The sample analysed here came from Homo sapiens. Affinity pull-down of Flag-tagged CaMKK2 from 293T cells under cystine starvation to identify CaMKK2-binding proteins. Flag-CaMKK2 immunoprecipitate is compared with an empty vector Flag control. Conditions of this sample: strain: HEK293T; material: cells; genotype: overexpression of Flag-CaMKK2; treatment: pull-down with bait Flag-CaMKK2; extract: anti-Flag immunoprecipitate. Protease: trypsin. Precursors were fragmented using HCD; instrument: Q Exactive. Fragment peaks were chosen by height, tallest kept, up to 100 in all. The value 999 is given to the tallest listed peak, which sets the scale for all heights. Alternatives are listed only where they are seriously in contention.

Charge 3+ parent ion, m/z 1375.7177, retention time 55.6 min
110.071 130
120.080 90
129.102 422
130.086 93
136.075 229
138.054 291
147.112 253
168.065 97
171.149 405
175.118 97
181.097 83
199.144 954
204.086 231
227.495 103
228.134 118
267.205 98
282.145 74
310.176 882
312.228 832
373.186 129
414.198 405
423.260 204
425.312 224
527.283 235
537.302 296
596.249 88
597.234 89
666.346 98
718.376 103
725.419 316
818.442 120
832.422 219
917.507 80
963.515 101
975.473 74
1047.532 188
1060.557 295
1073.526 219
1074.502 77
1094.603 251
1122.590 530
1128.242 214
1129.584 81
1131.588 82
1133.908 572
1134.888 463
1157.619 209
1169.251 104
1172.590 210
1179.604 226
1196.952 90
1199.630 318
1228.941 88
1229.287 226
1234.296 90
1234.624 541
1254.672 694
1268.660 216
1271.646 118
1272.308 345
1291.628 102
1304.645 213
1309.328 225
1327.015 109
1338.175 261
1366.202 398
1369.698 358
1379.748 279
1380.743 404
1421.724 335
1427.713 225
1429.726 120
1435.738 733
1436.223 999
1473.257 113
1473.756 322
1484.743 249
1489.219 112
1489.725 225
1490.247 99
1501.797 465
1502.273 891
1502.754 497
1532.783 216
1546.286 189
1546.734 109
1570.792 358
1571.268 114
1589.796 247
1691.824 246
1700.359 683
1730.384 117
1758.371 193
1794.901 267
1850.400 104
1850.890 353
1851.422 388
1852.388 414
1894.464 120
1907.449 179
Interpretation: VVILGQDPYHGPN[Deamidated]QAHGLC[Carbamidomethyl]FSVQRPVPPPPSLENIYK
Match probability: 15%
Alternatives: VVILGQDPYHGPNQAHGLC[Carbamidomethyl]FSVQ[Deamidated]RPVPPPPSLENIYK (15%); VVILGQDPYHGPNQ[Deamidated]AHGLC[Carbamidomethyl]FSVQRPVPPPPSLENIYK (5%); none of these (65%)
Annotated peaks under the best match:
ion	m/z
imm. H	110.071
imm. F	120.080
y1-H2O	129.102
y1-NH3	130.086
imm. Y	136.075
y1	147.112
a2	171.149
b2	199.144
internal VQ	228.134
internal PPS	282.145
y2	310.176
b3	312.228
internal LGQD	414.198
y3	423.260
b4	425.312
y4	537.302
y5	666.346
b7	725.419
y16++	917.507
y8	963.515
y9	1060.557
a10	1094.603
b10	1122.590
y10	1157.619
b11	1179.604
y21++	1199.630
y11	1254.672
b24++	1338.175
precursor-H2O+++	1369.698
b26-NH3++	1427.713
b26++	1436.223
y26++	1473.756
b27++	1484.743
y27++	1502.273
y28++	1570.792
y30-H2O++	1691.824
b32++	1730.384
y31++	1758.371
b33++	1794.901
y33++	1850.890
y34++	1907.449